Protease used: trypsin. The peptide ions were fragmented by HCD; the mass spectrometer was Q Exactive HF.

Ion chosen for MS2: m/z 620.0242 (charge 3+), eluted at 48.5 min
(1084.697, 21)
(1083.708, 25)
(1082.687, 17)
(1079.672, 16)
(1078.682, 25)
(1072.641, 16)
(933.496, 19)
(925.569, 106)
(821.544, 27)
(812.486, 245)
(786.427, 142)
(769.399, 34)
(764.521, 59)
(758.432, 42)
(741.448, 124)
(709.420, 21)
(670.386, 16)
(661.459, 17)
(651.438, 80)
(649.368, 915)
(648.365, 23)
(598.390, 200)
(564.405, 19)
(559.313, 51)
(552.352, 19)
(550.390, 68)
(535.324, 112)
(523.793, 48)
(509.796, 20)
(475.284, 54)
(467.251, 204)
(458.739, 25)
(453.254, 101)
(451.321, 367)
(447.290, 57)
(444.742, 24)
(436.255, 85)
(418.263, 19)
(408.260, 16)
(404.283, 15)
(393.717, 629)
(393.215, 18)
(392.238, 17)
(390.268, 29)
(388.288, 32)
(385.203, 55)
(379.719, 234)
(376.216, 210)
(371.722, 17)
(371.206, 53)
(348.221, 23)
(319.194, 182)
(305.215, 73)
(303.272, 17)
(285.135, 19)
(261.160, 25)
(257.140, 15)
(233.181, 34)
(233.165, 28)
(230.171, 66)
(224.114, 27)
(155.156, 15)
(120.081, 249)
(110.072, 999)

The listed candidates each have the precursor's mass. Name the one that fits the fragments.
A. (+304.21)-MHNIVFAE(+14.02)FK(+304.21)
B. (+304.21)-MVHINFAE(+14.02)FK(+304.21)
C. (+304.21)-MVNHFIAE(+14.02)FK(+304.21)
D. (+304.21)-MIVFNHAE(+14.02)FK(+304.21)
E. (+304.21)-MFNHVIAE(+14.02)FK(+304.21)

C fits best. Matched ions (b and y): 7 for A, 8 for B, 15 for C, 8 for D and 10 for E.

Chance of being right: 0.90
Fragment matches: [(110.072, "imm(H)"), (120.081, "imm(F)"), (233.165, "internal-FI-CO"), (257.140, "internal-HF-CO"), (261.160, "internal-FI"), (285.135, "internal-HF"), (305.215, "whole tag"), (385.203, "b4-NH3 2+"), (393.717, "b4 2+"), (408.260, "a1"), (436.255, "b1"), (451.321, "y1"), (458.739, "b5-NH3 2+"), (467.251, "b5 2+"), (523.793, "b6 2+"), (535.324, "b2"), (559.313, "b7 2+"), (598.390, "y2"), (649.368, "b3"), (741.448, "y3"), (758.432, "a4"), (769.399, "b4-NH3"), (786.427, "b4"), (812.486, "y4"), (925.569, "y5"), (933.496, "b5"), (1072.641, "y6")]